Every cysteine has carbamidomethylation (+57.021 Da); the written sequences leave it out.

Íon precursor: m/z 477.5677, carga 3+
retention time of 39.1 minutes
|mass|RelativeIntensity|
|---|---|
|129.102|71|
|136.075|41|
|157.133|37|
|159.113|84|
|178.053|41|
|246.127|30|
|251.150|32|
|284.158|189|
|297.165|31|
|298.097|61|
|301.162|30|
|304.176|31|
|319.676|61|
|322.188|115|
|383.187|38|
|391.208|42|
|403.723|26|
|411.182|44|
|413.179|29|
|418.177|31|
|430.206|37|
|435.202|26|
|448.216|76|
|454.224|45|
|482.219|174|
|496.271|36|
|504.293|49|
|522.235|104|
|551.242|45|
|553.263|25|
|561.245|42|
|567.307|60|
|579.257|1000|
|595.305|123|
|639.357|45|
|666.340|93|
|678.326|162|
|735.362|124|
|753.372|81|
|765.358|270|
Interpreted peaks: {"y3": 435.20, "y4": 522.24, "y5": 579.26, "y6": 678.33, "y7": 765.36, "b3": 322.19, "b4": 482.22, "b5": 595.31, "b6": 666.34, "b7": 753.37, "y3-NH3": 418.18, "y5-H2O": 561.25, "b3-H2O": 304.18, "b7-H2O": 735.36, "a2": 157.13, "a4": 454.22, "a5": 567.31, "internal LH": 251.15, "internal HC": 298.10, "internal GSR": 301.16, "internal LHC": 411.18, "internal GSRE": 430.21}
Call: ALHCIASVGSREM, probability 0.99
Formula: C58H99N19O19S2 | Error: +0.5 ppm | Matched intensity: 74% | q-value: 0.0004 | Protein match: AP-2 complex subunit alpha-2 (AP2A2, O94973) | Position in protein: 131-143 | Observed mass: 1429.681 Da | Order not shown by the fragments: A1-H3, R11-M13

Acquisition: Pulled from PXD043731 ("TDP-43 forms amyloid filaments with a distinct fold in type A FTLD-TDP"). The sample was sourced from Homo sapiens. Proteins were digested with chymotrypsin. Instrument: Orbitrap Eclipse (fragmentation by HCD).